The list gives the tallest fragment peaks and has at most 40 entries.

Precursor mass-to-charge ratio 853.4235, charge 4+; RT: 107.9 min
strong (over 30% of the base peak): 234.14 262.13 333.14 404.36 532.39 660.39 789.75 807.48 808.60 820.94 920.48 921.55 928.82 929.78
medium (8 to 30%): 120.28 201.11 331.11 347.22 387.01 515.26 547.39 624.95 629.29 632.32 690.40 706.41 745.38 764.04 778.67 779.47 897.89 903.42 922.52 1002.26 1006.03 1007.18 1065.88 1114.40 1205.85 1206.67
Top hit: NFAFLEFRSVDETTQAMAFDGIIFQGQSLK (strong, 90%)
Monoisotopic mass: 3409.6653 Da | Explained intensity: 58% | Bonds covered: 9 of 29 | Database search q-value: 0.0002 | Species: Mus musculus | Neutral mass: 3409.665 Da
Identified fragments: 347.22 = y3, 532.39 = y5, 660.39 = y6, 807.48 = y7, 404.36 = y7²⁺, 920.48 = y8, 1205.85 = y11, 262.13 = b2, 333.14 = b3, 928.82 = b16²⁺, 515.26 = y5-NH3, 903.42 = y8-NH3, 234.14 = a2, 120.28 = imm(F), 808.60 = y7 13C, 921.55 = y8 13C, 1206.67 = y11 13C

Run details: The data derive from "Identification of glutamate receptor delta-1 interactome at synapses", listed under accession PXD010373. Sample source (organism): Mus musculus. The study maps proteins that bind the glutamate receptor delta-1 (GluD1) at developing synapses, to explain how it organises inhibitory synapses. GluD1 was immunoprecipitated from synaptic membrane fractions of postnatal day 15 mouse brains in three independent replicates, each compared with a control pull-down using total rabbit IgG. Conditions of this sample: strain: Swiss; material: brain synaptic membrane fraction; time: postnatal day 15; extract: immunoprecipitation, on-bead tryptic digest. Proteolysis was carried out with trypsin. Instrument and fragmentation method: Orbitrap Fusion Lumos, HCD. Fragment tolerance: 0.5 m/z.